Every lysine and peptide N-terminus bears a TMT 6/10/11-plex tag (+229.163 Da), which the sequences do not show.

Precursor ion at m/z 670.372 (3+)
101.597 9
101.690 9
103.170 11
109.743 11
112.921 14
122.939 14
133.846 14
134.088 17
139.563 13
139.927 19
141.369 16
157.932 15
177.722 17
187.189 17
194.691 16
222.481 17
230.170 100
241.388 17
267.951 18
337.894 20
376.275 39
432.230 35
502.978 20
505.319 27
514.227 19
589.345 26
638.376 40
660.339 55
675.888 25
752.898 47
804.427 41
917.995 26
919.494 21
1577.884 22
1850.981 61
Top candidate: SDLDTSKPSDEK
Estimated probability: 0.90
Modified residues: only the fixed ones | Formula: C77[13C]12H148N17[15N]3O31 | Cleavages seen: 5 of 11 | Order taken from the database: S1-D2, L3-D4, T5-K7, P8-D10
Fragment assignments: tag ion at 230.170, y1 at 376.275, b2 at 432.230, y2 at 505.319, b4 at 660.339, b10^2 at 752.898, y5 at 804.427, y10 at 1577.884

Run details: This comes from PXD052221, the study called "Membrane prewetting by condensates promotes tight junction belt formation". The specimen is from Canis lupus familiaris. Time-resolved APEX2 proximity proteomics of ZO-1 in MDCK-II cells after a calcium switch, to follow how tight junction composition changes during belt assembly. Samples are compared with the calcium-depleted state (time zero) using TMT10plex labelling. Protease used: trypsin. The peptides were measured on Orbitrap Fusion Lumos.